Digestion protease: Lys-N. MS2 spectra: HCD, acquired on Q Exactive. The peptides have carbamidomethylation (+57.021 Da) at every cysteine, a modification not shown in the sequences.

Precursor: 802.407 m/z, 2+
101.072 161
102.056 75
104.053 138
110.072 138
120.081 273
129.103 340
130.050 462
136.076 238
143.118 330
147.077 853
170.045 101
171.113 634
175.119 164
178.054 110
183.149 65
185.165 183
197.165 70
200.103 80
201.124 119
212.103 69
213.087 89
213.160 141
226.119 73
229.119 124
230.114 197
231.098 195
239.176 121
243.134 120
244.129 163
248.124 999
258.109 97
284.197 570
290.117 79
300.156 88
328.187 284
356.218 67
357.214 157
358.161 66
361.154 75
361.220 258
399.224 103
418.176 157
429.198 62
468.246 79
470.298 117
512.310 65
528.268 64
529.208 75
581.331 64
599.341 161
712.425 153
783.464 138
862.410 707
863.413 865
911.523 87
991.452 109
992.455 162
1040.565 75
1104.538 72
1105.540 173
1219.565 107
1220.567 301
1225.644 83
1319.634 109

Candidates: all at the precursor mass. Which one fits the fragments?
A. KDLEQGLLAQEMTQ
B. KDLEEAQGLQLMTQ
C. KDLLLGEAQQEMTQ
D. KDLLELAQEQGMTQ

Candidate D: KDLLELAQEQGMTQ. Count the b and y ions that match: 5 for A, 5 for B, 6 for C and 11 for D.

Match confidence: very strong, 99%
Ions assigned:
248.124 y2
147.077 y1
130.050 y1-NH3
230.114 y2-H2O
231.098 y2-NH3
244.129 b2
599.341 b5
101.072 imm Q
418.176 y4-H2O
357.214 b3
712.425 b6
783.464 b7
104.053 imm M
470.298 b4
911.523 b8
1225.644 b11
290.117 internal GMT
1040.565 b9
361.154 y3-H2O
102.056 imm E
226.119 b2-H2O
356.218 internal LLE
581.331 b5-H2O